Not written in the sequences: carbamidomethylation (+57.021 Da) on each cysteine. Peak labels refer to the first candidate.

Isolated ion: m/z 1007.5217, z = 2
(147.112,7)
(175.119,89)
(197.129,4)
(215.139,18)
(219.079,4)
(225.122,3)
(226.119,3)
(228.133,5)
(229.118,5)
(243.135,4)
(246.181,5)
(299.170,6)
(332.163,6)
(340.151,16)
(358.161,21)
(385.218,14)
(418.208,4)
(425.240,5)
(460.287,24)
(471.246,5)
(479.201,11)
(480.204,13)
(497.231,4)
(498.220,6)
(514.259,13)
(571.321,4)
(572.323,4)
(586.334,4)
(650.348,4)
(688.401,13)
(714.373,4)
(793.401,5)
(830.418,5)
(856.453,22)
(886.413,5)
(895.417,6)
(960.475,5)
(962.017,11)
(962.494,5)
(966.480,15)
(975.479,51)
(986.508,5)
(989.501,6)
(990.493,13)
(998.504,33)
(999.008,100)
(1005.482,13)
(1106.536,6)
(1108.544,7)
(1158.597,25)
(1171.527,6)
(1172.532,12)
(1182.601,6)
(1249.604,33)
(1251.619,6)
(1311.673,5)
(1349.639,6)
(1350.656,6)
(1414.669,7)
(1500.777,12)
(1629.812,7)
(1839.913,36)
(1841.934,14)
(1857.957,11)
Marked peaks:
y1+: 175.119
internal-VP: 197.129
internal-VE: 229.118
internal-VEE-H2O: 340.151
internal-VEE: 358.161
b3+: 385.218
y4+: 418.208
b4-NH3+: 497.231
b4+: 514.259
b8+: 856.453
prec-H2O++: 998.504
prec-NH3++: 999.008
y11+: 1158.597
b12+: 1311.673
y15+: 1500.777
y16+: 1629.812
b18+: 1839.913
y18+: 1857.957
Sequence: RVEEVSGVPVVCVSVGADR (prob. 90%)
Calculated monoisotopic mass: 2013.0313 Da; Mass error: -1.2 ppm; Precursor neutral mass: 2013.029 Da; Order not fixed by the main ion series: V2-E3, V5-V8, P9-C12, V13-V15, G16-D18
Further peaks fit a co-eluting peptide: INAYSNTPFPDTSTELSR/2 at m/z 1006.98, with b2+ 228.133, b3+ 299.170, y7+ 793.401, y9+ 1005.482, y11+ 1249.604, y12+ 1350.656

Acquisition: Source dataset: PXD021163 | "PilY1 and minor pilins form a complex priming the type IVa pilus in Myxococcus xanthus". Sample from Myxococcus xanthus DK 1622. Sample conditions: strain: DK1622 derivative. The peptides result from digestion with trypsin. Mass spectrometer used: Q Exactive.